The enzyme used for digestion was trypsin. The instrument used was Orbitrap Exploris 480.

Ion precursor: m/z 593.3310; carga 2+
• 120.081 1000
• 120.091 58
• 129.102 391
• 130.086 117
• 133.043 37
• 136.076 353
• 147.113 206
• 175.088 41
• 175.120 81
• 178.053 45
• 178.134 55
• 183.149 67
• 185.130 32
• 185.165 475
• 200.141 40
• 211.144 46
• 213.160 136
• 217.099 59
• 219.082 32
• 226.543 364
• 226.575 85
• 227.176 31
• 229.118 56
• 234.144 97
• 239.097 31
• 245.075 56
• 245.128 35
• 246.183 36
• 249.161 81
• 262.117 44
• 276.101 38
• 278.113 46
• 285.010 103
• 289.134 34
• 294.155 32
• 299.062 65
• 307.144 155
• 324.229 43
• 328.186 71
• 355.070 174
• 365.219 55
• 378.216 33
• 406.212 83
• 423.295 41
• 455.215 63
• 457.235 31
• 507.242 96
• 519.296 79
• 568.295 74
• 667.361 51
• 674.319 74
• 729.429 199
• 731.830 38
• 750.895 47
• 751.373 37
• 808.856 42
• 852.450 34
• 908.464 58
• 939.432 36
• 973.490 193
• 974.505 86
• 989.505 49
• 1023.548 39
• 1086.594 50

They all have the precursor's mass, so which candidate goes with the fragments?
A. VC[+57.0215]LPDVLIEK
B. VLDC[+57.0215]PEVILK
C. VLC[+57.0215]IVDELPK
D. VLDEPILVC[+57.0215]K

Choice D (VLDEPILVC[+57.0215]K). Matching b and y ions: 2 for A, 5 for B, 4 for C and 12 for D.

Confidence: 99%
Peak annotations: {"y1-H2O": 129.102, "y1-NH3": 130.086, "imm. C(cam)": 133.043, "y1": 147.113, "a2": 185.165, "b2": 213.160, "y2-H2O": 289.134, "y2": 307.144, "internal-PIL": 324.229, "b3": 328.186, "y6++": 365.219, "y3": 406.212, "internal-PILV": 423.295, "internal-LDEP": 455.215, "b4": 457.235, "y4": 519.296, "b6": 667.361, "y6": 729.429, "y8": 973.490, "y9": 1086.594}